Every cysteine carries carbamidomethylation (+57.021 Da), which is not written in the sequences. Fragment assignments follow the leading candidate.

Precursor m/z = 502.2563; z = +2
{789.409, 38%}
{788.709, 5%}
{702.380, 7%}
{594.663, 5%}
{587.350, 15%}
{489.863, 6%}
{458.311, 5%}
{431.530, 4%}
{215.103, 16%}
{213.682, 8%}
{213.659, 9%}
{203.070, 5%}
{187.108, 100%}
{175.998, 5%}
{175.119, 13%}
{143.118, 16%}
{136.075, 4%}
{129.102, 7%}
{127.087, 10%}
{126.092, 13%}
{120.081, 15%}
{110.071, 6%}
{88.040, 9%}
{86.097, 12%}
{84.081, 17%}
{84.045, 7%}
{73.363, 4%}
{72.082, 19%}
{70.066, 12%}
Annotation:
m/z 175.119: y(1)
m/z 458.311: y(3)
m/z 587.350: y(4)
m/z 702.380: y(5)
m/z 789.409: y(6)
m/z 215.103: b(2)
m/z 88.040: a(1)
m/z 187.108: a(2)
m/z 72.082: Imm-V
m/z 84.045: Imm-E-H2O
m/z 86.097: Imm-L/I
m/z 126.092: Imm-K(ac)-NH3
m/z 143.118: Imm-K(ac)
Interpretation: DVSDEK(+42.01)LR
Match confidence: 0.99
Modifications: acetylation on K6 | Theoretical neutral mass: 1002.4982 Da | Precursor error: -0.1 ppm | Intensity explained: 69% | Bond coverage: 5 of 7 | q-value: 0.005 | Protein's organism: Mus musculus | Precursor neutral mass: 1002.498 Da | Order not fixed by the main ion series: D1-V2, K6-L7

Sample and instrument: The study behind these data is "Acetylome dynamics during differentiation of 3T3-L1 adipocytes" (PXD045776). Species sampled: Mus musculus. Conditions of this sample: strain: 3T3-L1; material: differentiating adipocyte cells; extract: acetyl-lysine peptide immunoaffinity enrichment. Protease for the digest: trypsin. Spectrometer: Q Exactive HF.